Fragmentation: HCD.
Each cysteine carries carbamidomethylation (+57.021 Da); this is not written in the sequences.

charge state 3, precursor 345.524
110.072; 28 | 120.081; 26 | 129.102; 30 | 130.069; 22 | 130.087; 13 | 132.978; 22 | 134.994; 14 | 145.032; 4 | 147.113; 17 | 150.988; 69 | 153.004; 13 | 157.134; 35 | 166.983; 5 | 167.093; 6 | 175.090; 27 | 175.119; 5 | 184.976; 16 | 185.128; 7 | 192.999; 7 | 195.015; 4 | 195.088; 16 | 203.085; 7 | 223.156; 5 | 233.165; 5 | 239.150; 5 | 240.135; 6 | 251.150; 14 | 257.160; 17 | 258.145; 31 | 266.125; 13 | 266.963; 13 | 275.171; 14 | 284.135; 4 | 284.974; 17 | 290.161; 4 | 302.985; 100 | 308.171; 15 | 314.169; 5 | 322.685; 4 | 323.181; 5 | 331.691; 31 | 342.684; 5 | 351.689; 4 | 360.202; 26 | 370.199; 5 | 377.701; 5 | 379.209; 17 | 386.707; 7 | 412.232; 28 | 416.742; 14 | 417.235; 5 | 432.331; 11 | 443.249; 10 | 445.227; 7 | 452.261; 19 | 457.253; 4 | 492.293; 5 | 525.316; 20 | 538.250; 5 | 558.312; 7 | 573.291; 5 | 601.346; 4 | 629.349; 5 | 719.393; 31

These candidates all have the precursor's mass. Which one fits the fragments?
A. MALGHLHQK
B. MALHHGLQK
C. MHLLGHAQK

Answer: A
The b and y ions that match come to 10 for A, 7 for B and 3 for C.

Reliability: secure
Assigned peaks: 110.072 = immonium H | 129.102 = y1-H2O | 130.087 = y1-NH3 | 147.113 = y1 | 175.090 = a2 | 203.085 = b2 | 257.160 = y2-H2O | 258.145 = y2-NH3 | 275.171 = y2 | 308.171 = int LGH | 323.181 = y5-NH3++ | 331.691 = y5++ | 351.689 = y6-NH3++ | 360.202 = y6++ | 379.209 = int LHQ | 412.232 = y3 | 416.742 = y7++ | 445.227 = int GHLH | 452.261 = y8++ | 525.316 = y4 | 719.393 = y6